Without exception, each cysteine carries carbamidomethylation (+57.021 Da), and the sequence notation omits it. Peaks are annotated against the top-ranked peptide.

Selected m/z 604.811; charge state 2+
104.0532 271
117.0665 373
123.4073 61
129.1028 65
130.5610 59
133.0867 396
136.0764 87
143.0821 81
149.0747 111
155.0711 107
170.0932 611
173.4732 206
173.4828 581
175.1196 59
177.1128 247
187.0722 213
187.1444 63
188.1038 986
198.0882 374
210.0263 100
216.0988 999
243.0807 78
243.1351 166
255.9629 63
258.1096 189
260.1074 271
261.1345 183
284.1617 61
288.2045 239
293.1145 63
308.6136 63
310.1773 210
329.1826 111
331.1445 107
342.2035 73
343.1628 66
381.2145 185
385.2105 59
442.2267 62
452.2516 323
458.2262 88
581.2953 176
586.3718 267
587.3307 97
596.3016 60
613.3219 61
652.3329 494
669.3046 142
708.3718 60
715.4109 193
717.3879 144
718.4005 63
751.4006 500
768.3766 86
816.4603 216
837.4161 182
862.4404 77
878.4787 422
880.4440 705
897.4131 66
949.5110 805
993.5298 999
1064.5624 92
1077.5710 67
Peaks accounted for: {"Imm-M": 104.0532, "Imm-Y": 136.0764, "y1": 175.1196, "b2-NH3": 243.0807, "b2": 260.1074, "y2": 288.2045, "b3": 331.1445, "y5": 586.3718, "precursor-NH3 2+": 596.3016, "y6": 715.4109, "y7": 878.4787, "y8": 949.5110, "y9": 1077.5710}
Peptide: MQAYEGLQLR
Confidence in the match: confident, 99%
Modifications: none
Chemical formula: C52H85N15O16S
Theoretical neutral mass: 1207.6019 Da
Intensity explained: 20%
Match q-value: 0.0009
Measured neutral mass: 1207.607 Da
Order not fixed by the main ion series: G6-Q8

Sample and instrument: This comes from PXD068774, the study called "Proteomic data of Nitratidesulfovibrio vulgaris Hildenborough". Source species: Nitratidesulfovibrio vulgaris str. Hildenborough. Proteins were digested with trypsin. For these measurements the instrument was Orbitrap Fusion and fragmentation was done by HCD.